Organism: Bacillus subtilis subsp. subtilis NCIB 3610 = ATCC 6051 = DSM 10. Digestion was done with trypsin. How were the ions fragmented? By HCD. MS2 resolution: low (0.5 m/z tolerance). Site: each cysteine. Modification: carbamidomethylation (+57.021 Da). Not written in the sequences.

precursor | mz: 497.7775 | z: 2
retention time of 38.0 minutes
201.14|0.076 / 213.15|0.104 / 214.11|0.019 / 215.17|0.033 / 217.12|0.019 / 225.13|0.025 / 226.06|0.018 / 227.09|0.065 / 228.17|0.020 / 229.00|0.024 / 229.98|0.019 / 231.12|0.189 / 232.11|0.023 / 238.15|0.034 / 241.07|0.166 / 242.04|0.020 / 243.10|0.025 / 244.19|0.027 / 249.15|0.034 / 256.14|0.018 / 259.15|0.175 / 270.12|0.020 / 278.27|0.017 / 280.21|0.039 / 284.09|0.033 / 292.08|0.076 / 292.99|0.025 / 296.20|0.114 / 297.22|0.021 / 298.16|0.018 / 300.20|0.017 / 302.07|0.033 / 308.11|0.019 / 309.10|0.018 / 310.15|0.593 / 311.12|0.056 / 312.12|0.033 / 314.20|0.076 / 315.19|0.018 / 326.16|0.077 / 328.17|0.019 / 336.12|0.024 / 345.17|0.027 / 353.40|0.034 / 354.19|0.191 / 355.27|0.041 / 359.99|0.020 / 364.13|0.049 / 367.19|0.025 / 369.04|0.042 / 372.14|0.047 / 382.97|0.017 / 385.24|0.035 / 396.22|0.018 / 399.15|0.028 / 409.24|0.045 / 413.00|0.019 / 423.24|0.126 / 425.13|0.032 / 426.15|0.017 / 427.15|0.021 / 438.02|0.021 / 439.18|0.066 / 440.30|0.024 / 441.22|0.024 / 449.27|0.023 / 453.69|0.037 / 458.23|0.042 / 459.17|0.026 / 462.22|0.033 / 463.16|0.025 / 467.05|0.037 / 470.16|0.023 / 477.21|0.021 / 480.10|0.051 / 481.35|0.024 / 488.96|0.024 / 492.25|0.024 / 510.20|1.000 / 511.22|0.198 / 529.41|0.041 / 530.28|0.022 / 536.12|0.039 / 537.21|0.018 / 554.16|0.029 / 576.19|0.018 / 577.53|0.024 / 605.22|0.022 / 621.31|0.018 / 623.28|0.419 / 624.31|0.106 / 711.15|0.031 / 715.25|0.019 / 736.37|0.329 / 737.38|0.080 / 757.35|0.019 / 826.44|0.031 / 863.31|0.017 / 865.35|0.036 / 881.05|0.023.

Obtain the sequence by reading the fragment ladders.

Taking the precursor at m/z 497.7775 with its charge of 2+, we get a neutral mass of 993.540 Da.

The y series goes from the C-terminus, and its starting value is water plus a proton (19.018):
y2 310.15: +291.13 = a gap consistent with C(+57.02) + M, or K/Q + Y
y3 423.24: +113.09 = L/I
y4 510.20: +86.96 = S
y5 623.28: +113.08 = L/I
y6 736.37: +113.09 = L/I
MH+ - last y ion: 258.18 = possibly E + E

The b ladder begins at 1.007 (a proton) and is read from the N-terminus:
b2 259.15: +258.14 = possibly E + E
b3 372.14: +112.99 = L/I

So far the sequence reads {258.14}LLSL{291.13}, with masses in place of the unread parts. I and L are not distinguished.

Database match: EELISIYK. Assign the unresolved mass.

258.14: EE, 258.085 by calculation
291.13: YK, 291.158 by calculation
Peptide mass: 993.538 Da (calculated).

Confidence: 0.99
Fragment annotation:
- 231.12: a2
- 241.07: b2-H2O
- 259.15: b2
- 310.15: y2
- 354.19: b3-H2O
- 355.27: b3-H2O isotope
- 372.14: b3
- 423.24: y3
- 492.25: y4-H2O
- 510.20: y4
- 511.22: y4 isotope
- 554.16: b5-H2O
- 623.28: y5
- 624.31: y5 isotope
- 736.37: y6
- 737.38: y6 isotope